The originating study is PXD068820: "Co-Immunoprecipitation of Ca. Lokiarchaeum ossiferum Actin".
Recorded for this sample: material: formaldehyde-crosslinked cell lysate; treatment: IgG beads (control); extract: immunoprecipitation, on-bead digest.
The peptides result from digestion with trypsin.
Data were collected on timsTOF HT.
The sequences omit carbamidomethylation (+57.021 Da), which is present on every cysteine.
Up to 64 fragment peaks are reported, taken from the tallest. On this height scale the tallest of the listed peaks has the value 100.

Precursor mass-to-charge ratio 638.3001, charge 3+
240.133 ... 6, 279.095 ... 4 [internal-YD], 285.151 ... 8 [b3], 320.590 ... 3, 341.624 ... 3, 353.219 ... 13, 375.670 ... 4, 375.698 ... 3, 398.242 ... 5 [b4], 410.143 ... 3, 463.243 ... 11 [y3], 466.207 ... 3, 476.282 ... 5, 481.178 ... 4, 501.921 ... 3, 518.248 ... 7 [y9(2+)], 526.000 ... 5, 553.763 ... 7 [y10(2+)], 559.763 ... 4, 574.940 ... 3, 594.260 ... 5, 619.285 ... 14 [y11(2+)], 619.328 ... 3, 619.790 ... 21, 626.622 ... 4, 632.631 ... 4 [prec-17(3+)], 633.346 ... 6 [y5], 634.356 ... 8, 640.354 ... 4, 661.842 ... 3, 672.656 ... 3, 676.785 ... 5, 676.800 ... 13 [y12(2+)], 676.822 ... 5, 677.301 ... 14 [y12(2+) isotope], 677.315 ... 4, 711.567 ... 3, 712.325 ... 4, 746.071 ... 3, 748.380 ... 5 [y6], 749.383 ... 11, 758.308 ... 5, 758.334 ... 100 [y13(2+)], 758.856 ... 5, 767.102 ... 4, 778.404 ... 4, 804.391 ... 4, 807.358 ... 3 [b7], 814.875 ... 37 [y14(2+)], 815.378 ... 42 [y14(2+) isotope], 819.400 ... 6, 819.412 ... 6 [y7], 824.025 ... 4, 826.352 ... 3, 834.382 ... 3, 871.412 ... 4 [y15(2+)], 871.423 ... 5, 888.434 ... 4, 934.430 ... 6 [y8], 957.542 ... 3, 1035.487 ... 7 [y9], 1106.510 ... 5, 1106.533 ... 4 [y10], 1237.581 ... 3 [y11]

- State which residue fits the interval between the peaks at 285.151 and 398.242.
  The difference is 113.091, which corresponds to leucine or isoleucine (L/I), residue mass 113.084.

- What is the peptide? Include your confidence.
  GNLIYDMATDADGICRK
ID confidence: high, 99%

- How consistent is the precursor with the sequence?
  Expected m/z 638.3012; deviation -1.8 ppm.